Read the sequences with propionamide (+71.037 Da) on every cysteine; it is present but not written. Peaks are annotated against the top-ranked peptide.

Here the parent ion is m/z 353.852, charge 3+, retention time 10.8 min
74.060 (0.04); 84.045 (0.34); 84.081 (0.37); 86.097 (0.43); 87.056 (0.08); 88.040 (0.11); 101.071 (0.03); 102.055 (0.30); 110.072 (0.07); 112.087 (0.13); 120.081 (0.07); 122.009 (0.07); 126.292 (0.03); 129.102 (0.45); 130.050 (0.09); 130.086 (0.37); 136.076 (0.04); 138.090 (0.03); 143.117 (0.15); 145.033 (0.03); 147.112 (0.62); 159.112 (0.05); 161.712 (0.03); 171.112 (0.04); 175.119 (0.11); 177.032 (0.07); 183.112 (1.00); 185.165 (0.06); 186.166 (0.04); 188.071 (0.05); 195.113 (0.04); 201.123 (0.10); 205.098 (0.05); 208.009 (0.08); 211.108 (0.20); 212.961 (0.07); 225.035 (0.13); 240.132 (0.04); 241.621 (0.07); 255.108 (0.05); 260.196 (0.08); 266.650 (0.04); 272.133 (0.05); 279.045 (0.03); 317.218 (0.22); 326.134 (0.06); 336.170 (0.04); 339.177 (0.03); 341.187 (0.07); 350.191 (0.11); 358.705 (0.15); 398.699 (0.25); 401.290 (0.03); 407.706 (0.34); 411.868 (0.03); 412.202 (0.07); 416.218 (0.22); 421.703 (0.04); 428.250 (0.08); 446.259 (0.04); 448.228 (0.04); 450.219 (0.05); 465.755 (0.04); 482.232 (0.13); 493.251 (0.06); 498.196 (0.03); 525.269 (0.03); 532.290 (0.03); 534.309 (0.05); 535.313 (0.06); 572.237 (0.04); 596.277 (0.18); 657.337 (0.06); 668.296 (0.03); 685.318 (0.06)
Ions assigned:
74.060 → y1 2+
84.045 → imm. E-H2O
84.081 → imm. K-NH3
86.097 → imm. L/I
87.056 → imm. N
88.040 → imm. D
102.055 → a1
112.087 → imm. R-NH3
129.102 → y1-H2O
130.086 → y1-NH3
143.117 → int. GL-CO
147.112 → y1
159.112 → y3 2+
171.112 → int. GL
201.123 → a2
211.108 → b2-H2O
241.621 → b4-H2O 2+
260.196 → y2
272.133 → int. DR
317.218 → y3
326.134 → b3-H2O
350.191 → y6-NH3 2+
358.705 → y6 2+
407.706 → y7-NH3 2+
416.218 → y7 2+
428.250 → y4-H2O
446.259 → y4
465.755 → y8 2+
482.232 → b4-H2O
596.277 → b5-H2O
Top hit: EVDRNEGLK
Confidence: high
Mods: none | Chemical formula: C43H74N14O17 | Bond coverage: 7 of 8

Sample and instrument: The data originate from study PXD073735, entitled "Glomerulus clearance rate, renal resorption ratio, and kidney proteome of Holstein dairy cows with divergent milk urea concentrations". The sample was prepared from Bos taurus. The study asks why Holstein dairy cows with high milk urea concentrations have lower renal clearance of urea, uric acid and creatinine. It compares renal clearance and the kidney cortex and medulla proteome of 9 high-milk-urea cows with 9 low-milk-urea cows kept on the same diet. Sample conditions: strain: German Holstein; material: kidney cortex and medulla; medium: total mixed ration, 15% crude protein. Proteolysis was carried out with trypsin. Which instrument? Q Exactive HF.